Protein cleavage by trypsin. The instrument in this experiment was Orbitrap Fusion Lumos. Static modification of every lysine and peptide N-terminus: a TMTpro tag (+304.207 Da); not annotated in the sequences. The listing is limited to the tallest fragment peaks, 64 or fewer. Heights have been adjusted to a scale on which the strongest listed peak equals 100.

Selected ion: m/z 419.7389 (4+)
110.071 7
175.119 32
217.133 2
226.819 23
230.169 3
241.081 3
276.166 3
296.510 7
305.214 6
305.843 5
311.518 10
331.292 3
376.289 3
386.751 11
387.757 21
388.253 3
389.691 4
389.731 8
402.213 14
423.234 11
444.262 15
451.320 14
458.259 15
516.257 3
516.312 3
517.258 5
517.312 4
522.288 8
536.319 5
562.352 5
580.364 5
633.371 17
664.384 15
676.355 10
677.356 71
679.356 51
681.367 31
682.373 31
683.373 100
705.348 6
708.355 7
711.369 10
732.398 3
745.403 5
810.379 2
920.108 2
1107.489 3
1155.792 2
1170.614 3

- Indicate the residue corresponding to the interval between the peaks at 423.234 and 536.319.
  The match is leucine or isoleucine (L/I): gap 113.085, residue mass 113.084.

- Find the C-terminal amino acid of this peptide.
  Arginine (R).

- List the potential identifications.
  GRYPHQPLFTR (99%)

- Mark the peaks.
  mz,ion
175.119,y1
633.371,y5
458.259,b5^2
423.234,y3
389.731,b4^2
522.288,b6^2
110.071,imm(H)
305.214,cleaved tag
536.319,y4
305.843,b5^3
276.166,y2

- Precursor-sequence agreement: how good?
  The mass error is -0.8 ppm, as the calculated m/z is 419.7393.

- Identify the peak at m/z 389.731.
  It is b4^2 at m/z 389.731: the first 4 residues (GRYP), charge 2+.